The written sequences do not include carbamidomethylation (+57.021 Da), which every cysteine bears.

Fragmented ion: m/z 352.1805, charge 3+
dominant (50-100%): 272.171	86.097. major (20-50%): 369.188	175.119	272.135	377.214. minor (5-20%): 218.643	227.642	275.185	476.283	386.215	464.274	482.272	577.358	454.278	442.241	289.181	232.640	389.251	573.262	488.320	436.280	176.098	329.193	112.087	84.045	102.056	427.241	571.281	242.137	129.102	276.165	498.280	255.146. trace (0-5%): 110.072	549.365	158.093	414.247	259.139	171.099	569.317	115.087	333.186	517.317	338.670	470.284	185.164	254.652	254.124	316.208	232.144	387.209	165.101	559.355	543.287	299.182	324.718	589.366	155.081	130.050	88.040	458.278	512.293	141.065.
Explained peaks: 272.171 is y2; 86.097 is immonium L/I; 369.188 is b3; 175.119 is y1; 272.135 is b2; 482.272 is b4; 454.278 is a4; 573.262 is y5; 112.087 is immonium R-NH3; 255.146 is y2-NH3; 158.093 is y1-NH3; 254.124 is b2-H2O; 88.040 is immonium D
Top hit: RDPIADDPR
Match confidence: high, 99%
Runners-up: nothing close
PTMs: none
Elemental formula: C43H71N15O16
Source protein: FHA domain-containing protein (FRAAL6520, Q0RBP1)
Location: 364-372
Order taken from the database: R1-D2, A5-D7
Probable co-eluting peptide: HRGILVTTR [z=3] - 276.165 is y2; 377.214 is y3; 464.274 is b4; 476.283 is y4; 577.358 is b5; 589.366 is y5

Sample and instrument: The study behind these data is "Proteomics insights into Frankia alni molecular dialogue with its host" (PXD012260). Sample source (organism): Frankia alni ACN14a. The sample: strain: ACN14a. Proteins were subjected to digestion with trypsin. Instrument used: Q Exactive.